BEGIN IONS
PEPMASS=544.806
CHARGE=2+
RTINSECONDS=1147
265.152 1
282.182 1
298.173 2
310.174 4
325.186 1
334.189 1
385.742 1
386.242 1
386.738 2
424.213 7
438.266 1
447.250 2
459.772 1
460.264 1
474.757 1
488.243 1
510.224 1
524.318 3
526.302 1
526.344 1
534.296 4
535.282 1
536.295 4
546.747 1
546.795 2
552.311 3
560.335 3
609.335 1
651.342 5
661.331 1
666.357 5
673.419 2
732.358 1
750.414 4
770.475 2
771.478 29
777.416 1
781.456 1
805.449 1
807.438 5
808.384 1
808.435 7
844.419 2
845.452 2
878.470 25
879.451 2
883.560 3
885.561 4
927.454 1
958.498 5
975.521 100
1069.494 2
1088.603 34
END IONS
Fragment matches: 310.17 = y2; 424.21 = y3; 651.34 = y5; 750.41 = y6; 807.44 = y7; 878.47 = y8; 975.52 = y9; 282.18 = b3; 438.27 = b5; 552.31 = b6; 958.50 = y9-NH3; 534.30 = b6-H2O; 535.28 = b6-NH3; 524.32 = a6; 536.30 = p-NH3 2+; 1088.60 = p; 325.19 = internal-PAGV
Candidates:
* IPAGVNLNYK, 99%
PTMs: none; Monoisotopic mass: 1087.6026 Da; Source protein: Uncharacterized protein (Amuc_0435, B2UNG1); Neutral mass: 1087.597 Da; Residues whose order the peaks leave open: Y9-K10

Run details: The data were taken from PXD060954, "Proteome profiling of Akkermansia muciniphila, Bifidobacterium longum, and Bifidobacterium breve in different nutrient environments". Organism(s): Akkermansia muciniphila ATCC BAA-835. The sample: strain: ATCC BAA-835; treatment: monoculture; medium: BHI base medium; material: cell pellet; time: 24 h. Digestion: trypsin. Instrument used: timsTOF Pro.